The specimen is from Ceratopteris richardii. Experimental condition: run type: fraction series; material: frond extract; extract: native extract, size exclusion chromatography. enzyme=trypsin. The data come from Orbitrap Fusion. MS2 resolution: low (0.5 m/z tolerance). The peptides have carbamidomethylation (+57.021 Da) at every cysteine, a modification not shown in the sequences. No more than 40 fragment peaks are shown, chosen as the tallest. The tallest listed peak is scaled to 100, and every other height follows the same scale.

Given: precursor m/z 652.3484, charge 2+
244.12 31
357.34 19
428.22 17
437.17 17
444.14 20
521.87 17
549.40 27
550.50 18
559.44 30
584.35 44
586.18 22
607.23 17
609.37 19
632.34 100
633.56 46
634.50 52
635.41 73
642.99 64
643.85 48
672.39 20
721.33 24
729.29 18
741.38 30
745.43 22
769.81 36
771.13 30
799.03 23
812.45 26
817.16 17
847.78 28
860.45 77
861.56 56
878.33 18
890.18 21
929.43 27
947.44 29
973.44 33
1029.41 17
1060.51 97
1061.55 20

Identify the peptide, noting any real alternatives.
DAGSIDIGFALPK (confident, 99%)

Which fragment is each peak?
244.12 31 y2
357.34 19 y3
428.22 17 y4
437.17 17 ?
444.14 20 b5
521.87 17 ?
549.40 27 ?
550.50 18 ?
559.44 30 y11^2
584.35 44 ?
586.18 22 ?
607.23 17 ?
609.37 19 ?
632.34 100 y6
633.56 46 ?
634.50 52 ?
635.41 73 ?
642.99 64 precursor-H2O^2
643.85 48 ?
672.39 20 b7
721.33 24 ?
729.29 18 b8
741.38 30 ?
745.43 22 y7
769.81 36 ?
771.13 30 ?
799.03 23 ?
812.45 26 ?
817.16 17 ?
847.78 28 ?
860.45 77 y8
861.56 56 ?
878.33 18 ?
890.18 21 ?
929.43 27 b10-H2O
947.44 29 b10
973.44 33 y9
1029.41 17 ?
1060.51 97 y10 or b11
1061.55 20 ?

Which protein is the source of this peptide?
Uncharacterized protein (KP509_06G038300, A0A8T2UJI7), residues 421 to 433.

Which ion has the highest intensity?
m/z 632.34, ion y6, the last 6 residues (GFALPK), charge 1+.